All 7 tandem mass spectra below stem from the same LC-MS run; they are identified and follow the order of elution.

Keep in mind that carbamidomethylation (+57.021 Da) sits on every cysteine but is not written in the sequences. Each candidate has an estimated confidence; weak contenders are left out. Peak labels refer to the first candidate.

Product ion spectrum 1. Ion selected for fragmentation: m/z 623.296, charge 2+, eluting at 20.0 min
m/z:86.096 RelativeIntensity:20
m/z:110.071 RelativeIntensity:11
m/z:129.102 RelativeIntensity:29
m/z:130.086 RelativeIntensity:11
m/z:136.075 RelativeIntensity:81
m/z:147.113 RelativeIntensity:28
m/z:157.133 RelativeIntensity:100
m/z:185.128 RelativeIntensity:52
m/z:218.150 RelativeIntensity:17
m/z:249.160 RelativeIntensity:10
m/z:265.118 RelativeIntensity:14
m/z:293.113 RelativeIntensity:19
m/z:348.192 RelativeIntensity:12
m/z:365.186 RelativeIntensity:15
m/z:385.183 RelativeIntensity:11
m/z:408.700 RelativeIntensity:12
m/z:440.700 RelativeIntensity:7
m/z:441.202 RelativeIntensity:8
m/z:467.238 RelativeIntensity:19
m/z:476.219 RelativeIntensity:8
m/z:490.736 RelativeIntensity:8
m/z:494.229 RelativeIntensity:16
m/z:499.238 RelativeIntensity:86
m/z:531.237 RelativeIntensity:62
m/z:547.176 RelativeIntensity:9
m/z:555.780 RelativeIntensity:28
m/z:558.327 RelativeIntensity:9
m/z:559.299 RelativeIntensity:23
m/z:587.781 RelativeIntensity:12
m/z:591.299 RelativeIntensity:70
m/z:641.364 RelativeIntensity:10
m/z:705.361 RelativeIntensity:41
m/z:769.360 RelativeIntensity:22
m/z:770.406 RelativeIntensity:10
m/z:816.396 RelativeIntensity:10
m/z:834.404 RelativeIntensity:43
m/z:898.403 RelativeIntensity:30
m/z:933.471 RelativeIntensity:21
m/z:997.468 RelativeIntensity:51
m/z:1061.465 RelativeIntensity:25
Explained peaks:
ion	m/z
y1	147.113
y2	218.150
y3	365.186
y4	494.229
y6	769.360
y6^2+	385.183
y7	898.403
y8	1061.465
y8^2+	531.237
y9^2+	587.781
b2	185.128
b3	348.192
y1-H2O	129.102
y1-NH3	130.086
y4-H2O	476.219
y5-CH4SO	558.327
y6-CH4SO	705.361
y7-CH4SO	834.404
y7-H2O^2+	440.700
y8-CH4SO	997.468
y8-CH4SO^2+	499.238
y9-CH4SO^2+	555.780
a2	157.133
parent-CH4SO^2+	591.299
internal-YE-CO	265.118
internal-YE	293.113
imm(L/I)	86.096
imm(Y)	136.075
y7-H2O^2+ 13C	441.202
Suggested sequence: ALYEM[+15.9949]KEM[+15.9949]AK (very strong, 99%)
Mods: oxidation on M5 and oxidation on M8
Share of listed intensity explained: 87%
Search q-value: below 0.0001

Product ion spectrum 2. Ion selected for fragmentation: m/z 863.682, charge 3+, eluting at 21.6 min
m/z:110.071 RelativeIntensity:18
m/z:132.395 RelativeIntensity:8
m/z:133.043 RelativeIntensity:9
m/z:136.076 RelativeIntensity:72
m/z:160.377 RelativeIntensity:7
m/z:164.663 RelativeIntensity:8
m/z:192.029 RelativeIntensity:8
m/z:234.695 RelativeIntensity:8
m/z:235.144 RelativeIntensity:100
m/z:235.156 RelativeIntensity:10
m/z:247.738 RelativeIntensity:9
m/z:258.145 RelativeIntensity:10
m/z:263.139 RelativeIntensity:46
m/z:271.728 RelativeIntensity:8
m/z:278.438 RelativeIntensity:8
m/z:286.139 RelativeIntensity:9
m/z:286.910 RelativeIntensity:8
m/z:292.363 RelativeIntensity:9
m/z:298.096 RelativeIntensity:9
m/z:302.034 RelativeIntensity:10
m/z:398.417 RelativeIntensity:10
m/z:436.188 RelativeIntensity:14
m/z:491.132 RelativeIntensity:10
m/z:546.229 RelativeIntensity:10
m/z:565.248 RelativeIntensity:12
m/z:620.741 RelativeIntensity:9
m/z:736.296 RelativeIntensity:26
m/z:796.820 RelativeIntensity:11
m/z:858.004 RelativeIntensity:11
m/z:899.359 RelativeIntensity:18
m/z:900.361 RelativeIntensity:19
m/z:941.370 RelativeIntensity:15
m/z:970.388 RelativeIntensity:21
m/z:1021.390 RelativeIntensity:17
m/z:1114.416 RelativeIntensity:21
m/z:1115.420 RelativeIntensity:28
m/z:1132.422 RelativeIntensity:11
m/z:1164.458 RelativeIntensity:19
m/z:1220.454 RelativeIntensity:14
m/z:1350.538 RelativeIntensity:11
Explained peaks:
ion	m/z
y3	436.188
y6	736.296
y7	899.359
y8	970.388
y11	1350.538
y15^2+	941.370
y16^2+	1021.390
y18^2+	1114.416
b2	263.139
y2-H2O	258.145
y4-H2O	546.229
a2	235.144
parent-NH3^3+	858.004
internal-VGE	286.139
internal-HC	298.096
imm(H)	110.071
imm(C(cam))	133.043
imm(Y)	136.076
y7 13C	900.361
Suggested sequence: YVVGECPHCHNEHAYGDQCEK (strong, 90%)
Mods: only the fixed ones
Share of listed intensity explained: 67%
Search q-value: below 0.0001
Organism: Prevotella intermedia

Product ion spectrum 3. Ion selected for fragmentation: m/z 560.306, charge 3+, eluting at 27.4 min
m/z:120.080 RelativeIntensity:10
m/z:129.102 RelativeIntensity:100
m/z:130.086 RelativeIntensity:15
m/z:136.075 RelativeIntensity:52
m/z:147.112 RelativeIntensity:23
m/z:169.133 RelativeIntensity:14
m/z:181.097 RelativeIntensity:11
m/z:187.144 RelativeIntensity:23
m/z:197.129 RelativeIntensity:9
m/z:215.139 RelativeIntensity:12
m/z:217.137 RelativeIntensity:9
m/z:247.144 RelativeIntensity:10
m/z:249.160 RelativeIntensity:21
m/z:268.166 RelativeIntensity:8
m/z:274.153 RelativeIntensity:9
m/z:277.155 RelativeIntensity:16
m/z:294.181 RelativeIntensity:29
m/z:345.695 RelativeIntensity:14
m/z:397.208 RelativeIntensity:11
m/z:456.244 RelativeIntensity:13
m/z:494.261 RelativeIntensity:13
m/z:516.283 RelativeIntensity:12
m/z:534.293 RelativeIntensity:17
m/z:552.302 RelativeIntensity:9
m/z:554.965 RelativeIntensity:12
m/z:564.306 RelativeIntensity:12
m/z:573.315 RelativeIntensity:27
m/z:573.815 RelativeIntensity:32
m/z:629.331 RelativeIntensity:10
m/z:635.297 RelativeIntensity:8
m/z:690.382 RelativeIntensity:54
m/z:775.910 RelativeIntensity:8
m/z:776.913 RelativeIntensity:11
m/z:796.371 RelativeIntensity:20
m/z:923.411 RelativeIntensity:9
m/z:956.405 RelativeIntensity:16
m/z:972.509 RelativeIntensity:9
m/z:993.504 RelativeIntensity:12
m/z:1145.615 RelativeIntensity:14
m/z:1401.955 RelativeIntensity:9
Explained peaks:
ion	m/z
y1	147.112
y2	294.181
y4	494.261
y6	690.382
y6^2+	345.695
y10	1145.615
y10^2+	573.315
y13^2+	775.910
b4	534.293
y1-H2O	129.102
y1-NH3	130.086
y2-NH3	277.155
y10-H2O^2+	564.306
b2-H2O	274.153
b4-H2O	516.283
b8-NH3	972.509
internal-PV-CO	169.133
internal-PV	197.129
internal-PVA	268.166
internal-PVAE	397.208
internal-PTEK	456.244
imm(F)	120.080
imm(Y)	136.075
y10^2+ 13C	573.815
Suggested sequence: KYLEPTEKPVAEFK (strong, 90%)
Mods: none
Share of listed intensity explained: 72%
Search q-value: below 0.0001

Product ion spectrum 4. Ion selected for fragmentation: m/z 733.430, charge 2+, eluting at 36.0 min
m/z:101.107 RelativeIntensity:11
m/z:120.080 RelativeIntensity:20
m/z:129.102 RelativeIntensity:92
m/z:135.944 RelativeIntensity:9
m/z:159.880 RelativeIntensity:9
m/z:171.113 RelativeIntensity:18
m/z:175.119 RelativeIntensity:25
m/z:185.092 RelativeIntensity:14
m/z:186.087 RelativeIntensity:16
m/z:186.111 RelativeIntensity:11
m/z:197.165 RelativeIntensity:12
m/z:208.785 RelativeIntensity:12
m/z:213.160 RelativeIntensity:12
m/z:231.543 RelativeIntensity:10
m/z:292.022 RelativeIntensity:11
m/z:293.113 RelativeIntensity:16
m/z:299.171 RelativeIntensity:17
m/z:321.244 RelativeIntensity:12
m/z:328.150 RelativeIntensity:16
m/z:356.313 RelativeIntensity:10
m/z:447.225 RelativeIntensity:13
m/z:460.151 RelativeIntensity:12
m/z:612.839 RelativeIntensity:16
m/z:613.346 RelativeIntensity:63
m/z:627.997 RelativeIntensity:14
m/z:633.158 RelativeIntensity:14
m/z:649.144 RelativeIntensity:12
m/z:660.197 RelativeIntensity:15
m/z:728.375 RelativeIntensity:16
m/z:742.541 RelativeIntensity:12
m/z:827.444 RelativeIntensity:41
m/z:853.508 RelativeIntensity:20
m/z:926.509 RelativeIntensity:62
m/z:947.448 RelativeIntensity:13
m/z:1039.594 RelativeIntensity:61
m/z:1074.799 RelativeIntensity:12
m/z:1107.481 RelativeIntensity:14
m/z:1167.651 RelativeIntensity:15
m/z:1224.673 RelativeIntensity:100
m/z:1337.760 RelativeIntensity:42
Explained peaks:
ion	m/z
y1	175.119
y4	613.346
y5	728.375
y6	827.444
y7	926.509
y8	1039.594
y9	1167.651
y10	1224.673
y10^2+	612.839
y11	1337.760
b8	853.508
a1	101.107
internal-IG	171.113
internal-GQ	186.087
internal-LV	213.160
internal-IGQ	299.171
imm(F)	120.080
Suggested sequence: KIGQLVVDYFKR (very strong, 99%)
Mods: none
Share of listed intensity explained: 60%
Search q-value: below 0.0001

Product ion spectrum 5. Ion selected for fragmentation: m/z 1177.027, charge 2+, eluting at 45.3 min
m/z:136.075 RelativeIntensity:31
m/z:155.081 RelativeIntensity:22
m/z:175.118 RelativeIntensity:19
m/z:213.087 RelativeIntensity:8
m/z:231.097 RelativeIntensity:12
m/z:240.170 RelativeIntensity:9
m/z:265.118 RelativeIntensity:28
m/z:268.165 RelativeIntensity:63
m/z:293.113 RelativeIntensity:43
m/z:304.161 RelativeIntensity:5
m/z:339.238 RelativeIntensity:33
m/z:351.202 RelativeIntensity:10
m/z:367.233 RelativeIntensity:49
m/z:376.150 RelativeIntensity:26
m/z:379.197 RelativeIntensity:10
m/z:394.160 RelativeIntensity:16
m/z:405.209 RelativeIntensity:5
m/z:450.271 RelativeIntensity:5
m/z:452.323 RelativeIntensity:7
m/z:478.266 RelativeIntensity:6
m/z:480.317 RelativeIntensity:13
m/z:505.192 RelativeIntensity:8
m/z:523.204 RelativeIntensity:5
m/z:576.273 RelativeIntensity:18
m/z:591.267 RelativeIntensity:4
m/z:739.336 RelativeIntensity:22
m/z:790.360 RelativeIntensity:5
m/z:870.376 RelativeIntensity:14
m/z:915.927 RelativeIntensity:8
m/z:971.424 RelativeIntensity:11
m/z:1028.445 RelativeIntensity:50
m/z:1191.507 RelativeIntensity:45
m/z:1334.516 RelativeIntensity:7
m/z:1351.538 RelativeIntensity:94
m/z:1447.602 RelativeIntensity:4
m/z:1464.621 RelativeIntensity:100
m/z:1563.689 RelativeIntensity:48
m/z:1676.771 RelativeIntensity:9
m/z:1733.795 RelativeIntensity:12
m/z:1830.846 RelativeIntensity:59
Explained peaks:
ion	m/z
y1	175.118
y2	304.161
y3	405.209
y5	576.273
y6	739.336
y7	870.376
y8	971.424
y9	1028.445
y10	1191.507
y11	1351.538
y12	1464.621
y13	1563.689
y14	1676.771
y15	1733.795
y16	1830.846
y16^2+	915.927
b2	293.113
b3	394.160
b4	523.204
b7	790.360
y11-NH3	1334.516
y12-NH3	1447.602
b3-H2O	376.150
b4-H2O	505.192
a2	265.118
internal-PG	155.081
internal-ET-H2O	213.087
internal-ET	231.097
internal-PGL	268.165
internal-PGLV	367.233
internal-PGLVI	480.317
imm(Y)	136.075
Suggested sequence: YETEPGLVICYGTMYGNTER (very strong, 99%)
Mods: only the fixed ones
Share of listed intensity explained: 91%
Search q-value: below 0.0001

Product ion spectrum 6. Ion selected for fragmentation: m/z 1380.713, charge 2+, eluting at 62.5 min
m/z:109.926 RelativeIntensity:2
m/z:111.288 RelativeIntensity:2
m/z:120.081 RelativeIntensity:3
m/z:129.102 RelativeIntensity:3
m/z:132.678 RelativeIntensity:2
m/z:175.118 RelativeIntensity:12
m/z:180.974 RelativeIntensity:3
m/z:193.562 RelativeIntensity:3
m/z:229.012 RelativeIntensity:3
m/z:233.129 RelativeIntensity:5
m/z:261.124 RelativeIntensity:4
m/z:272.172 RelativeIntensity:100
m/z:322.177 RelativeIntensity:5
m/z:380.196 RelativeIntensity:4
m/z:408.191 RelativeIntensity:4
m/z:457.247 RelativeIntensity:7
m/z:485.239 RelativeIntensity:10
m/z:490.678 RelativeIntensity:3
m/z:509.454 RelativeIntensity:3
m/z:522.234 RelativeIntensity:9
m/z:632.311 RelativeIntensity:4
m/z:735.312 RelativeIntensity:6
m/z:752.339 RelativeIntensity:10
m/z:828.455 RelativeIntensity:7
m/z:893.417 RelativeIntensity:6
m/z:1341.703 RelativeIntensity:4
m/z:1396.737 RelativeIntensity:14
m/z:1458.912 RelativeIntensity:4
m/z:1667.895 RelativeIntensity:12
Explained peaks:
ion	m/z
y1	175.118
y2	272.172
y7	828.455
y12	1341.703
y15	1667.895
b3	322.177
b4	485.239
b5	632.311
b7	893.417
a4	457.247
internal-PY-CO	233.129
internal-PY	261.124
internal-PYF	408.191
internal-PYFN	522.234
imm(F)	120.081
Suggested sequence: [-17.0265]-QIPYFNFTVPTKLEGVDTNILDPR (strong, 90%)
Mods: cyclisation to pyroglutamate on the N-terminus
Share of listed intensity explained: 75%
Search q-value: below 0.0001
Organism: Prevotella intermedia

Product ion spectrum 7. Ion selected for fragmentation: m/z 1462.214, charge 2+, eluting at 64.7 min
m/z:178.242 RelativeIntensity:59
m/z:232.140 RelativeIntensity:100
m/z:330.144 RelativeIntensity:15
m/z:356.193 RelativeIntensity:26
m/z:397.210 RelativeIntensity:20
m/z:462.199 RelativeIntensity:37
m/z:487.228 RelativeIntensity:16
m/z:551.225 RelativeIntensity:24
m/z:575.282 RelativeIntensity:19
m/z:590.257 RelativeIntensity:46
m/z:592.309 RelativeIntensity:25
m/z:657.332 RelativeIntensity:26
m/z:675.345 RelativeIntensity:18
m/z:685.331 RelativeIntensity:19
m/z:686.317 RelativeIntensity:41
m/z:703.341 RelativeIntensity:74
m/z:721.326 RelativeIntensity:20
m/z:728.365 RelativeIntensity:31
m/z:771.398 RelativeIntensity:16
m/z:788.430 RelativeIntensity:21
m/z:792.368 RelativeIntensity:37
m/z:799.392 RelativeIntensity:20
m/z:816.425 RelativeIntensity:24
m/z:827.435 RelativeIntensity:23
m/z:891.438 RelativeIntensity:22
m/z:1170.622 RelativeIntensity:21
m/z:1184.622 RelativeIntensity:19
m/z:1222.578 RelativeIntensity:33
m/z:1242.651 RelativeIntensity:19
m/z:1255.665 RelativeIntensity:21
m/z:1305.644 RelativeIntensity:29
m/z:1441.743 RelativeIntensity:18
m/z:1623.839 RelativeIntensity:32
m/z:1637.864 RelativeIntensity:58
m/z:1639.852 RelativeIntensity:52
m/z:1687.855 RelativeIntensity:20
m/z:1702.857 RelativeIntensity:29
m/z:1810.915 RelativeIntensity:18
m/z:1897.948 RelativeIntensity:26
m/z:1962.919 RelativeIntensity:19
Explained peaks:
ion	m/z
y2	232.140
y5	551.225
y7	721.326
y8	792.368
b5	575.282
b6	703.341
b7	816.425
b11	1222.578
y3-NH3	330.144
y5-CH4SO	487.228
y7-CH4SO	657.332
y8-CH4SO	728.365
y12-CH4SO	1184.622
y13-CH4SO	1255.665
y14-CH4SO	1441.743
y16-CH4SO	1637.864
b6-H2O	685.331
b6-NH3	686.317
b7-NH3	799.392
a6	675.345
a7	788.430
internal-NQL	356.193
internal-PSYN	462.199
internal-PSYNQ	590.257
Suggested sequence: IPSYNQLFSGDPVWATLEIAGLGM[+15.9949]DGR (strong, 90%)
Mods: oxidation on M24
Share of listed intensity explained: 64%
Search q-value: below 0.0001
Organism: Prevotella intermedia

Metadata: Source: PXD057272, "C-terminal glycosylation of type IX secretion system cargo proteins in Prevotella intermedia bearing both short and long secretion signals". Sample: Prevotella intermedia ATCC 25611 = DSM 20706. Sample conditions: strain: ATCC 25611; medium: brain-heart infusion and tryptic soy broth with hemin, vitamin K and cysteine; time: 24 h growth. The digest was prepared with trypsin. Measured on Orbitrap Fusion Lumos.